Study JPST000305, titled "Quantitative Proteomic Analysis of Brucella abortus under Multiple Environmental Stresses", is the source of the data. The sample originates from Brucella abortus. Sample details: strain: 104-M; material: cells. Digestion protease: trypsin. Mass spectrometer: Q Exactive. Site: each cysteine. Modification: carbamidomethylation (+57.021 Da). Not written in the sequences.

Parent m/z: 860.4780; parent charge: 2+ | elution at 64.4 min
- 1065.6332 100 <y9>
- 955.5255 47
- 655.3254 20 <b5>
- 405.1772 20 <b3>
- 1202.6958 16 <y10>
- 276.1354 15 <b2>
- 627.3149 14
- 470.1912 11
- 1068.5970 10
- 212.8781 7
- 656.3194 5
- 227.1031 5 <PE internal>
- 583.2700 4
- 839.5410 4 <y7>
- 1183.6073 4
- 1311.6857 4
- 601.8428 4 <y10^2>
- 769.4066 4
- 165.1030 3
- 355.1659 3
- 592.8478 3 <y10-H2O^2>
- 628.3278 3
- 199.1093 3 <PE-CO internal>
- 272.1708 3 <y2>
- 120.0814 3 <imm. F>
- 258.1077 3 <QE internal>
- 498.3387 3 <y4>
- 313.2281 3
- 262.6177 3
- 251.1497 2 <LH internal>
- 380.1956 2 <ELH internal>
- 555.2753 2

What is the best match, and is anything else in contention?
FQELHPELVELLPR - very high, 99%

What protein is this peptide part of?
Glutathione S-transferase family protein (BruAb1_0721, Q57E38), residues 185 to 198.

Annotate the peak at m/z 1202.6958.
The ion y10 accounts for m/z 1202.6958: the last 10 residues (HPELVELLPR), charge 1+.

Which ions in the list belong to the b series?
b2, b3 and b5.